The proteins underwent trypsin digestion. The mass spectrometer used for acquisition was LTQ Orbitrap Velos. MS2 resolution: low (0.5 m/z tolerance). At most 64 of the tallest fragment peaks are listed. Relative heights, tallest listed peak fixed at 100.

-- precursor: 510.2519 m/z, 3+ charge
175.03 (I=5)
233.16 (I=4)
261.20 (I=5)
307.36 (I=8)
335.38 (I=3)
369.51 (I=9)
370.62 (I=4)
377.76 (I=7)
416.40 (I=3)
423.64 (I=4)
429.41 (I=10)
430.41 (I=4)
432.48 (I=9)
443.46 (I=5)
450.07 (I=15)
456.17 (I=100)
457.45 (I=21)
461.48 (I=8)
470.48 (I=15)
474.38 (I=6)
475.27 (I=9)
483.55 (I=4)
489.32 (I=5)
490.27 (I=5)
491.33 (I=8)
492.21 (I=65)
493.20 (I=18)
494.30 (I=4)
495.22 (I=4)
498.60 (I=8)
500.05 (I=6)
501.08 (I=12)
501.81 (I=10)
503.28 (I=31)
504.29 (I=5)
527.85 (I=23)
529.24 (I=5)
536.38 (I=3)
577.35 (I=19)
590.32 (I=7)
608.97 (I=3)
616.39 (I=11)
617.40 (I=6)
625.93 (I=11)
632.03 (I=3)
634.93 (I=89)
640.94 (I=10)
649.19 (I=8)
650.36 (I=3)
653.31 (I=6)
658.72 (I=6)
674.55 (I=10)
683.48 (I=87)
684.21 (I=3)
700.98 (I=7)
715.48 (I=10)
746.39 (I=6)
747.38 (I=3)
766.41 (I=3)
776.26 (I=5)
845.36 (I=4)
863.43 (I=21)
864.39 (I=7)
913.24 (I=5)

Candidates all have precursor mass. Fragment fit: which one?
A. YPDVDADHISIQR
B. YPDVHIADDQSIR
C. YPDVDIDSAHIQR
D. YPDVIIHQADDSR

The answer is A, YPDVDADHISIQR. Ion matches (b and y): 15 for A, 9 for B, 10 for C and 10 for D.

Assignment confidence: high
Peak identities:
mz,ion
456.17,y12+++
634.93,y11++
683.48,y12++
503.28,y4
527.85,y9++
457.45,b8++
577.35,y10++
470.48,y8++
625.93,y11-H2O++
616.39,y5
674.55,y12-H2O++
475.27,b4
590.32,b5
504.29,y4 M+1
261.20,b2
913.24,b8
175.03,y1
776.26,b7
233.16,a2
416.40,y3